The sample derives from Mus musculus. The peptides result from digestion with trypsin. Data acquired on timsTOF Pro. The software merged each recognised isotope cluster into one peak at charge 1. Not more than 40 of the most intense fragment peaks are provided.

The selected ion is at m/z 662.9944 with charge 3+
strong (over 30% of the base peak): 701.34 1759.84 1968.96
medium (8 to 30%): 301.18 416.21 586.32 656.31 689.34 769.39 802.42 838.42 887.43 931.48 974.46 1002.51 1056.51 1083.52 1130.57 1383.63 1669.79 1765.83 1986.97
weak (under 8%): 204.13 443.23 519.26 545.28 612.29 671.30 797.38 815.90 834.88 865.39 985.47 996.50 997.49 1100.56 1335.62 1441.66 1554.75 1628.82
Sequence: QVMNRPSSISWDGLDPGK [very strong, 99%]
Molecular formula: C85H135N25O28S
Precursor mass error: -0.8 ppm
Explained intensity: 52%
Backbone bonds with an ion: 9 of 17
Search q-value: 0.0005
Organism: Mus musculus
Measured neutral mass: 1985.961 Da
Fragment assignments:
y2: 204.13
y3: 301.18
y4: 416.21
y6: 586.32
b5-17: 612.29
y7: 701.34
b15-18^2+: 834.88
y8: 887.43
y9: 974.46
b9-17: 996.50
b10-17: 1083.52
b10: 1100.56
b12-18: 1383.63
b13-17: 1441.66
b14-17: 1554.75
y15: 1628.82
b15-17: 1669.79
y16: 1759.84
b16-18: 1765.83
prec: 1986.97